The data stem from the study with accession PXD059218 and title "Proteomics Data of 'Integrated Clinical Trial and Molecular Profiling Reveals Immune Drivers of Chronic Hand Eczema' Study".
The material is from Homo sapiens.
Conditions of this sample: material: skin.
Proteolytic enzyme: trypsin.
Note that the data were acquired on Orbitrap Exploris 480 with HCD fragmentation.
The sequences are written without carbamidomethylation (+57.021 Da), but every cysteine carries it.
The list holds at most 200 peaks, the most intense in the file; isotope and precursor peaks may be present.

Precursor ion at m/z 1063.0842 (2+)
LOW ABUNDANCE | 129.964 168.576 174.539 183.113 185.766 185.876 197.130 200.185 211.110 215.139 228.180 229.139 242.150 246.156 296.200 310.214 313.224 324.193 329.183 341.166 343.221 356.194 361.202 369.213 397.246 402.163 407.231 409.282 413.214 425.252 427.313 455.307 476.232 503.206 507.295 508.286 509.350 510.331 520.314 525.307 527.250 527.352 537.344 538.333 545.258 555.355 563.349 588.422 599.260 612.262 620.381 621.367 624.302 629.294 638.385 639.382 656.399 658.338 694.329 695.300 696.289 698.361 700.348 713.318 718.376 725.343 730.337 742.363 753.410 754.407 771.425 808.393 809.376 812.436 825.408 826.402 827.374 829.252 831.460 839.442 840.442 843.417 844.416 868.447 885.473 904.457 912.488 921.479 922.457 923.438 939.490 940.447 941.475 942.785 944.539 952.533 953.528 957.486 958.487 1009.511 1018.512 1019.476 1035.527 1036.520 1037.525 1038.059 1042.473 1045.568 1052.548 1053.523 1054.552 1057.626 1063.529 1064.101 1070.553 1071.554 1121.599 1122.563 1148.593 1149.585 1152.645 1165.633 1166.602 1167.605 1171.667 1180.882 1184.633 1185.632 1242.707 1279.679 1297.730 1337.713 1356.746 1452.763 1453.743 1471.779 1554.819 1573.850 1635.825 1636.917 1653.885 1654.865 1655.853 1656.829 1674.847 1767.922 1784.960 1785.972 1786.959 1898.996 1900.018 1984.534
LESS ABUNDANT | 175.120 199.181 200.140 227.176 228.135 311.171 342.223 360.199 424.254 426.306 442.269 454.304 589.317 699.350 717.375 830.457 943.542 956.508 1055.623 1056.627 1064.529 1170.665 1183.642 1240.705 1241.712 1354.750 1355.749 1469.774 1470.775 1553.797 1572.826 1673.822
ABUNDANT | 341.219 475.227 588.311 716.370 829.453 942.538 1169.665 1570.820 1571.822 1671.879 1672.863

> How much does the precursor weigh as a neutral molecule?
Neutral mass: 2124.154 Da; formula: (m/z − 1.00728) × 2.

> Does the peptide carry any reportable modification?
No, there is none to report.

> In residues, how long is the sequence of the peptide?
It contains 19 residues.

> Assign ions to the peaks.
175.120  y1
246.156  y2
360.199  y3
475.227  y4
588.311  y5
716.370  y6
829.453  y7
942.538  y8
1055.623  y9
1169.665  y10
1240.705  y11
1354.750  y12
1469.774  y13
1570.820  y14
1671.879  y15
1784.960  y16
1898.996  y17
227.176  b2
341.219  b3
454.304  b4
555.355  b5
656.399  b6
771.425  b7
885.473  b8
956.508  b9
1070.553  b10
1183.642  b11
698.361  y6-H2O
699.350  y6-NH3
1152.645  y10-NH3
1337.713  y12-NH3
1553.797  y14-NH3
1767.922  y16-NH3
324.193  b3-NH3
537.344  b5-H2O
638.385  b6-H2O
753.410  b7-H2O
754.407  b7-NH3
868.447  b8-NH3
1052.548  b10-H2O
1053.523  b10-NH3
1165.633  b11-H2O
1166.602  b11-NH3
199.181  a2
313.224  a3
426.306  a4
527.352  a5
197.130  int LT-H2O
200.140  int LN-CO
215.139  int LT
228.135  int LN
242.150  int LQ
311.171  int NLT-H2O
329.183  int NLT
402.163  int TDNA
413.214  int NANI
442.269  int LNLT
200.185  a2 13C
228.180  b2 13C
229.139  int LN 13C
342.223  b3 13C
361.202  y3 13C
427.313  a4 13C
455.307  b4 13C
476.232  y4 13C
589.317  y5 13C
700.348  y6-NH3 13C
717.375  y6 13C
718.376  y6 13C2
830.457  y7 13C
831.460  y7 13C2
943.542  y8 13C
944.539  y8 13C2
1056.627  y9 13C
1057.626  y9 13C2
1071.554  b10 13C
1167.605  b11-NH3 13C
1170.665  y10 13C
1171.667  y10 13C2
1241.712  y11 13C
1242.707  y11 13C2
1355.749  y12 13C
1356.746  y12 13C2
1470.775  y13 13C
1471.779  y13 13C2
1571.822  y14 13C
1572.826  y14 13C2
1785.972  y16 13C

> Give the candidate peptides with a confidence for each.
ILNLTTDNANILLQIDNAR
Certainty: 99%

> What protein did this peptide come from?
Keratin, type I cytoskeletal 10 (KRT10, P13645), residues 210 to 228.

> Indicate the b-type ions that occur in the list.
b2, b3, b4, b5, b6, b7, b8, b9, b10 and b11.